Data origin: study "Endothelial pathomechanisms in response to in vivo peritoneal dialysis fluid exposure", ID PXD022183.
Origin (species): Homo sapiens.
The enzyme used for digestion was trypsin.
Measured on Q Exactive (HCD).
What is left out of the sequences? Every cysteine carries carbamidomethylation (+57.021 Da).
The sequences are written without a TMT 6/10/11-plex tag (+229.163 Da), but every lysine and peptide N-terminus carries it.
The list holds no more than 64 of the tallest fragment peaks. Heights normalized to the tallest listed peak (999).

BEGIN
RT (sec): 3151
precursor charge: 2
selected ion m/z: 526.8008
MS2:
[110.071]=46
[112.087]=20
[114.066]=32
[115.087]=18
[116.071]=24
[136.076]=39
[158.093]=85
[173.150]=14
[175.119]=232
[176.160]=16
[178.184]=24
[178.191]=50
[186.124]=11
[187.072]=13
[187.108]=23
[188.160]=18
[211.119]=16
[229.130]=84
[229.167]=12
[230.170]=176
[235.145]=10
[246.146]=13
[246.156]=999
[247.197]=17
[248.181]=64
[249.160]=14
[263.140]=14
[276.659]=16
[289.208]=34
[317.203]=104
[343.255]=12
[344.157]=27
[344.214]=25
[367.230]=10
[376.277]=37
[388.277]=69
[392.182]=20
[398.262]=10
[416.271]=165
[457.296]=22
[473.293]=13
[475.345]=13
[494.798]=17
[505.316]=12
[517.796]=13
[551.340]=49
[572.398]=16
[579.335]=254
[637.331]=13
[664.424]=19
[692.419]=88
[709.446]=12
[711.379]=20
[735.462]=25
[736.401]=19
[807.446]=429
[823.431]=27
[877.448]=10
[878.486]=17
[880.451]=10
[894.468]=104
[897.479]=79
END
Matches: {"SVYIDAR": "near certain"}
Modified residues: only the fixed ones | Elemental formula: C44[13C]4H78N11[15N]O14 | Calculated mass: 1051.5865 Da | Mass error: +0.5 ppm | Share of listed intensity explained: 77% | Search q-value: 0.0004 | Protein match: Zinc finger CCCH domain-containing protein 15 (ZC3H15, Q8WU90) | Position in protein: 135-141 | Taxon: Homo sapiens
Fragment annotation: {"246.156": "y2", "807.446": "b5", "579.335": "b3", "175.119": "y1", "230.170": "cleaved tag", "416.271": "b2", "317.203": "b1", "692.419": "b4", "158.093": "y1-NH3", "229.130": "y2-NH3", "388.277": "a2", "551.340": "a3", "136.076": "imm(Y)", "289.208": "a1", "344.157": "y3-NH3", "392.182": "int(YID)", "112.087": "imm(R-NH3)", "736.401": "y6", "664.424": "a4", "878.486": "b6", "263.140": "int(VY)", "187.072": "int(DA)", "637.331": "y5", "517.796": "precursor-H2O++", "398.262": "b2-H2O", "235.145": "int(VY-CO)"}